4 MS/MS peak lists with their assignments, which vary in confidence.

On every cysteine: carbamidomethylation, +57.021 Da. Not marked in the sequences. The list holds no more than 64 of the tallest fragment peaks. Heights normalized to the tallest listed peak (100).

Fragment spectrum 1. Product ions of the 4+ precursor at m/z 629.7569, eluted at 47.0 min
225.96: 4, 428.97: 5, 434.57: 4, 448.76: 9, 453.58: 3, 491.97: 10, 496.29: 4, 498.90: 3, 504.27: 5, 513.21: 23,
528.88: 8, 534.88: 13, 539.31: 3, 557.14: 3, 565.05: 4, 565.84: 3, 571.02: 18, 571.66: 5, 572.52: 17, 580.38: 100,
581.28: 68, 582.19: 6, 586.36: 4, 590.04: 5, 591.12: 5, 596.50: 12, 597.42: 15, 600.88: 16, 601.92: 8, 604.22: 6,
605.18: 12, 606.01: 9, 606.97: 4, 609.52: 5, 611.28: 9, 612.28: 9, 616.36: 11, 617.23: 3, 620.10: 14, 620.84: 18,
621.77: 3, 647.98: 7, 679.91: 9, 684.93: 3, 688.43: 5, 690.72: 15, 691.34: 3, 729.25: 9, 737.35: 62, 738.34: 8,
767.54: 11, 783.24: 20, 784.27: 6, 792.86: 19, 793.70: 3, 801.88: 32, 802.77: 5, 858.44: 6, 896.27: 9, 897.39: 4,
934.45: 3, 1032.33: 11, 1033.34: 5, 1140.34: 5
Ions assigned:
491.97,y11++ or y6
605.18,parent-H3PO4++++
620.84,y15++
767.54,b20++
What it could be:
- GGSGGGGSIS[+79.9663]GGGYGSGGGSGGRYGSGGGSK with an M+1 precursor (less likely, 15%)
- GGS[+79.9663]GGGGSISGGGYGSGGGSGGRYGSGGGSK with an M+1 precursor (less likely, 15%)
- GGSGGGGS[+79.9663]ISGGGYGSGGGSGGRYGSGGGSK with an M+1 precursor (less likely, 15%)
The site of the modification is ambiguous.

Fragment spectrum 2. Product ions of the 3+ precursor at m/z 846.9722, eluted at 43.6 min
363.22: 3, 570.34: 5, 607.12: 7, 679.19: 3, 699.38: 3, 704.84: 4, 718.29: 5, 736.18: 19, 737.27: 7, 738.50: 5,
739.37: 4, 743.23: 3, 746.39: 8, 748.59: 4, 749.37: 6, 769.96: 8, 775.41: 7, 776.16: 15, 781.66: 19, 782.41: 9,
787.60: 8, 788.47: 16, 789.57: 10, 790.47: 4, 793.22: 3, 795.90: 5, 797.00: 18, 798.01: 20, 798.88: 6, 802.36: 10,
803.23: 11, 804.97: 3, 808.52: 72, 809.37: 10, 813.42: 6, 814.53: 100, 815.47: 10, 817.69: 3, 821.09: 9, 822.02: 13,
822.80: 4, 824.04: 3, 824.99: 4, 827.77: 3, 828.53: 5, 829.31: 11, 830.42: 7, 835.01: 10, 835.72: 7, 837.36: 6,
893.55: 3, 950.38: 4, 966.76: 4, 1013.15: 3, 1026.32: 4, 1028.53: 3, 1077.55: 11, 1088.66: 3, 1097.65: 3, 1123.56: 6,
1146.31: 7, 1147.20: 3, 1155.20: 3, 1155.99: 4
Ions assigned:
363.22,y3
607.12,y5
704.84,b12++
718.29,y6-H2O
736.18,y6
737.27,y6 13C
746.39,b13-H3PO4++
782.41,a7
797.00,b14-H3PO4++
814.53,parent-H3PO4+++
822.02,y13++
950.38,y8
1026.32,b9
1028.53,y17-H3PO4++
1077.55,y17++
1097.65,b19-H3PO4++
What it could be:
- NDGVKES[+79.9663]SES[+79.9663]TNT[+79.9663]TIEDEDTK (less likely, 30%)
- NDGVKESS[+79.9663]ES[+79.9663]TNT[+79.9663]TIEDEDTK (less likely, 10%)
- NDGVKES[+79.9663]SEST[+79.9663]NT[+79.9663]TIEDEDTK (less likely, 10%)
- NDGVKES[+79.9663]SES[+79.9663]T[+79.9663]NTTIEDEDTK (less likely, 10%)
The site of the modification is ambiguous.

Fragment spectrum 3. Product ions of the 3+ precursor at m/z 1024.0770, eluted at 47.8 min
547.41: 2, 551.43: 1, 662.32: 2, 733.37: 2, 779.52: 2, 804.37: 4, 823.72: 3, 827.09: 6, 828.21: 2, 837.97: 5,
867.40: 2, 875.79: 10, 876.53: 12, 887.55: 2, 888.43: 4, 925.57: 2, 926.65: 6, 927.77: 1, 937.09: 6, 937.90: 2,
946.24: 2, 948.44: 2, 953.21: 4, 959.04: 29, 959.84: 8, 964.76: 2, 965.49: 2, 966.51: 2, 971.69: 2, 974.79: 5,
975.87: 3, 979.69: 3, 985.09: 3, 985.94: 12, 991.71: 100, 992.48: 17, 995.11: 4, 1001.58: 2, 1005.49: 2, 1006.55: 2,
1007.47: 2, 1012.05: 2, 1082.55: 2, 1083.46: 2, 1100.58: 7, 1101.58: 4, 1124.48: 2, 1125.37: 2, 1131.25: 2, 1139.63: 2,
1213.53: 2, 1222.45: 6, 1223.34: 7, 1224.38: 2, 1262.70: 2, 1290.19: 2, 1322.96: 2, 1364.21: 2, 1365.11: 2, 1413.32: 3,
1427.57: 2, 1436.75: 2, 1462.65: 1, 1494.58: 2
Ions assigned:
547.41,y5
804.37,y8
827.09,y16-H3PO4++
837.97,b15++
875.79,y16++
937.09,b17-H3PO4++
946.24,y18-H3PO4++
953.21,b9
985.94,b17++ or y18-H2O++
991.71,parent-H3PO4+++
995.11,y18++
1100.58,y11
1101.58,y11 13C
1222.45,b12-H3PO4
1262.70,b23++
What it could be:
- KAEGAGT[+79.9663]EEEGT[+79.9663]PKES[+79.9663]EPQAAADATEVK (highly likely, 85%)

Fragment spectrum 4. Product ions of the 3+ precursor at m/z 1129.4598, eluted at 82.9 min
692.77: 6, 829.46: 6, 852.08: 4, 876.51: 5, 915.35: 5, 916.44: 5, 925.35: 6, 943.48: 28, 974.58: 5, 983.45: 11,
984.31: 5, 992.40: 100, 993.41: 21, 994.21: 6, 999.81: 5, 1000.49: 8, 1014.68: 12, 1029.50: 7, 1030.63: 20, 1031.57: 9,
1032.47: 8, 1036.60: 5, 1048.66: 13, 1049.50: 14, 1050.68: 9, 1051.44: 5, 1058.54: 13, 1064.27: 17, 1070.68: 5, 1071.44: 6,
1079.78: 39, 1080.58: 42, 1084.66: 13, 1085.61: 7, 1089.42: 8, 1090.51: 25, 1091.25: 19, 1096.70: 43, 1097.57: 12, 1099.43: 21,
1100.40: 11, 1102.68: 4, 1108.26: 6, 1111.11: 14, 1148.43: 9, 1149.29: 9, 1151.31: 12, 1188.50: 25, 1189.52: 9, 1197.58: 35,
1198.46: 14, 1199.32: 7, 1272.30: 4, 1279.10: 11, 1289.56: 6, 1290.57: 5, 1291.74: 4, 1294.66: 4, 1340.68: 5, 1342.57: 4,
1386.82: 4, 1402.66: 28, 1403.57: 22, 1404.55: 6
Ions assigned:
983.45,y25-H2O++
992.40,b7 or y25++
1030.63,b20++
1071.44,b8-H2O
1089.42,b8
1090.51,y27-H2O++
1096.70,parent-H3PO4+++
1099.43,y27++
1188.50,b9
1189.52,b9 13C
1197.58,y29++
1279.10,y30++
1289.56,b10
1290.57,b10 13C
1342.57,y18-H3PO4
1402.66,b11
1403.57,b11 13C
What it could be:
- HFTEQWYPVTLPTGSGGSGGMGSGGGGGS[+79.9663]GGGS[+79.9663]GGK with an M+1 precursor (less likely, 15%)
- HFTEQWYPVTLPTGS[+79.9663]GGSGGMGSGGGGGSGGGS[+79.9663]GGK with an M+1 precursor (less likely, 10%)
- HFTEQWYPVTLPTGSGGSGGMGS[+79.9663]GGGGGSGGGS[+79.9663]GGK with an M+1 precursor (less likely, 10%)
- HFTEQWYPVTLPTGS[+79.9663]GGSGGMGSGGGGGS[+79.9663]GGGSGGK with an M+1 precursor (less likely, 10%)
The site of the modification is ambiguous.

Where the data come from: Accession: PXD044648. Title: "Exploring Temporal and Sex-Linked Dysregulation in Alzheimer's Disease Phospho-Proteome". The sample material stems from Mus musculus. The digest was prepared with trypsin. The measurements used LTQ Orbitrap Elite as the mass spectrometer and CID for fragmentation. MS2 resolution: low (0.5 m/z tolerance).